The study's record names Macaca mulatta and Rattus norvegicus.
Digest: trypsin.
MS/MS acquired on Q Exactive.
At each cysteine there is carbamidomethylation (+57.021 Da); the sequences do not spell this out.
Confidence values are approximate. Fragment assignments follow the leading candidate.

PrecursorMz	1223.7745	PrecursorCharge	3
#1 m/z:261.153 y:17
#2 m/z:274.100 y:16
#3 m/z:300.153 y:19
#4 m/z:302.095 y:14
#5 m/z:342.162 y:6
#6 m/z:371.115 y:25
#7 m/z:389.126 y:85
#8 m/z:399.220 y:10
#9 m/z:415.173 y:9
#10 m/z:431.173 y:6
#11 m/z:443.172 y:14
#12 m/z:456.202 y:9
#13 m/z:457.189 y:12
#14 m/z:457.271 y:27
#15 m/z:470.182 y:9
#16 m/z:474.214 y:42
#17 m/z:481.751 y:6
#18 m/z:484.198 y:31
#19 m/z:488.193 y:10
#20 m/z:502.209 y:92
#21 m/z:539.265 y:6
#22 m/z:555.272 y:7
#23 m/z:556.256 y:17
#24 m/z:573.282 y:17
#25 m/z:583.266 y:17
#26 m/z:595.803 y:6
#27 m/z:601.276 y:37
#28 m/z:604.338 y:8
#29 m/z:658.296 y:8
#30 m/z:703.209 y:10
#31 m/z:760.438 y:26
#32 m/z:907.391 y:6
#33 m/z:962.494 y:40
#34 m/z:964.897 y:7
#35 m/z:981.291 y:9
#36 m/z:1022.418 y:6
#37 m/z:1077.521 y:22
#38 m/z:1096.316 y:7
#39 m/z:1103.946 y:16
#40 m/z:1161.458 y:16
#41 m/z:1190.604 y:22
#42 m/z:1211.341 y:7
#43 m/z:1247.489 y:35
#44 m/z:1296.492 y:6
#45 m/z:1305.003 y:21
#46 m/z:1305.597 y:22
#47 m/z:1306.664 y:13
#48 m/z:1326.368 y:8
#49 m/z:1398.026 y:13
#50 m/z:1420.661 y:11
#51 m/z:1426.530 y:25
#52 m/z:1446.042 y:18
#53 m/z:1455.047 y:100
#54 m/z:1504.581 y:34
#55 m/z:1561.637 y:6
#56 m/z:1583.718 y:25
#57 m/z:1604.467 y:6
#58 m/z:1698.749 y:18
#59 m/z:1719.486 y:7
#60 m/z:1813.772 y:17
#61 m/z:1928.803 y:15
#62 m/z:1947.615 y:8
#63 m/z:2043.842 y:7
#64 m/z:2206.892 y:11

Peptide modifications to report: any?
Yes, the following: phosphorylation on S1 and phosphorylation on Y15.

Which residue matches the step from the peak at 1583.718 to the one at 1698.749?
That is a gap of 115.031, so it matches aspartate (D) (residue mass 115.027).

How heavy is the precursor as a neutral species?
3668.302 Da, calculated as (m/z − 1.00728) × 3.

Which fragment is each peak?
962.494 -> y8, 484.198 -> b5-H3PO4, 457.271 -> y4, 760.438 -> y6, 371.115 -> b4-H3PO4, 1583.718 -> y13, 1190.604 -> y10, 1077.521 -> y9, 300.153 -> int ADL, 1698.749 -> y14, 1813.772 -> y15, 261.153 -> y2, 583.266 -> b6-H3PO4, 1928.803 -> y16, 302.095 -> int DAD, 1420.661 -> y12, 399.220 -> int ADLV, 604.338 -> y5, 2043.842 -> y17, 964.897 -> y16 2+, 907.391 -> y15 2+, 539.265 -> y9 2+, 481.751 -> y8 2+, 1022.418 -> y17 2+, 595.803 -> y10 2+, 431.173 -> int DIDS

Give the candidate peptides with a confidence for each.
* S[+79.9663]DADLVGGGEDGDDY[+79.9663]DDDDYDDIDSDRFPVNK - 0.95

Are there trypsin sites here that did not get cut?
1 left uncut: after R27.

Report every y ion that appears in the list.
y2, y4, y5, y6, y8, y9, y10, y12, y13, y14, y15, y16 and y17.